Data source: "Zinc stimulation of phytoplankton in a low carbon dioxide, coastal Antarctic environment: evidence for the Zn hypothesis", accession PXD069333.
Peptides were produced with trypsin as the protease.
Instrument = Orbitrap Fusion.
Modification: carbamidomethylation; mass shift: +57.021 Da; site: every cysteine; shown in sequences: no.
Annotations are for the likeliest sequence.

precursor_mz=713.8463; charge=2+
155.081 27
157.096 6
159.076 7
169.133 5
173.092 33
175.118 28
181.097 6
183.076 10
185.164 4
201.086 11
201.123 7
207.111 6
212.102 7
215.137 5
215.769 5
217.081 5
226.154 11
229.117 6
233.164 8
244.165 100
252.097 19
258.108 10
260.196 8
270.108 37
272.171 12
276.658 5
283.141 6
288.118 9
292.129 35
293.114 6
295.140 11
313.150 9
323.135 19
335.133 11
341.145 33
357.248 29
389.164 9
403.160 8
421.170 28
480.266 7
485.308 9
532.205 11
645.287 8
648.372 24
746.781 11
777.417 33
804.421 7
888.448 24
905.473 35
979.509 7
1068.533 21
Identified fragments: y2 +PK 244.165; y3 +L 357.248; y4 +Q 485.308; y5 +Y 648.372; y6 +E 777.417; y7 +Q 905.473; y8 +Y 1068.533; b2 +EA 201.086; b3 +S 288.118; y2-H2O 226.154; y7-NH3 888.448; b2-H2O 183.076; b3-H2O 270.108; b4-H2O 341.145; a2 173.092; int. AS 159.076; int. QE 258.108; int. YQ 292.129; int. EY 293.114; int. YQE-H2O 403.160; int. YQE 421.170
Possible identities:
1) EASAYQEYQLPK, probability 0.99
PTMs: none; Molecular formula: C64H95N15O22; Calculated monoisotopic mass: 1425.6776 Da; Bonds covered: 9 of 11; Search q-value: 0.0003